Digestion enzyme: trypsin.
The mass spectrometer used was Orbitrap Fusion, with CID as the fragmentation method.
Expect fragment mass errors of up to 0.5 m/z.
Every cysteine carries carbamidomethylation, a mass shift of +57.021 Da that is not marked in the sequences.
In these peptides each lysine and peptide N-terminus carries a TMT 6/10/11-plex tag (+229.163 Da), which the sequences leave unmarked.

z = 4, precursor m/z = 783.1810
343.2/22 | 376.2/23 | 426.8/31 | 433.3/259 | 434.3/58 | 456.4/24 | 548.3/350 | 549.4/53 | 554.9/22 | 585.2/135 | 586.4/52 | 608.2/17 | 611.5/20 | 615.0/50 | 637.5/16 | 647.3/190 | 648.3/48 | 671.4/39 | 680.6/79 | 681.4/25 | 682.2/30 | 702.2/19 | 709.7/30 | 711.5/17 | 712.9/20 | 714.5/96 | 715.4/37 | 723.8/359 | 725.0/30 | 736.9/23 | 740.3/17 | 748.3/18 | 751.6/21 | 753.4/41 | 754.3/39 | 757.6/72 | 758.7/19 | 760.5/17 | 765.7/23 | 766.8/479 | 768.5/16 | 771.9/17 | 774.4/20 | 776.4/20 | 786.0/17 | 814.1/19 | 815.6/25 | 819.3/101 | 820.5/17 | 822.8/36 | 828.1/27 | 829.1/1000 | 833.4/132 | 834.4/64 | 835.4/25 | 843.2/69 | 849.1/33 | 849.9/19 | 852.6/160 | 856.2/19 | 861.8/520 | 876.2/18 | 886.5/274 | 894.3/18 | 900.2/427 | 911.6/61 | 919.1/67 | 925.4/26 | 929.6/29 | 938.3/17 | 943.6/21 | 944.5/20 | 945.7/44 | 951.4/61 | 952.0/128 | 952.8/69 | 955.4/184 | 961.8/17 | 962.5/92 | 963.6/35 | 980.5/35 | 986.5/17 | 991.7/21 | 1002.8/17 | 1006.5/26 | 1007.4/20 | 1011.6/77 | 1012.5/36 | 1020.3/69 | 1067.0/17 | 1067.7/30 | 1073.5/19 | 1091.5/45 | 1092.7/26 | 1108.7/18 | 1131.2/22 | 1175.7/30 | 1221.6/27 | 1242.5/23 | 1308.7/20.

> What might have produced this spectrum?
  ILEPVAQQISHLVIMHEEGEVDGK, probability 99%

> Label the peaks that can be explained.
343.2 → b1+
376.2 → y1+
433.3 → y2+
434.3 → y2+ 13C
456.4 → b2+
548.3 → y3+
549.4 → y3+ 13C
585.2 → b3+
586.4 → b3+ 13C
647.3 → y4+
648.3 → y4+ 13C
714.5 → b11-H2O++
723.8 → b17+++ or b11++
766.8 → b18+++
776.4 → y5+
833.4 → y6+
834.4 → y6+ 13C
852.6 → b6+
861.8 → b21+++
886.5 → b14++ or y22-H2O+++
900.2 → b22+++
911.6 → y14++
952.0 → b15++
955.4 → y15++
962.5 → y7+
980.5 → b7+
1221.6 → b9+

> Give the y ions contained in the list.
y1, y2, y3, y4, y5, y6, y7, y14 and y15.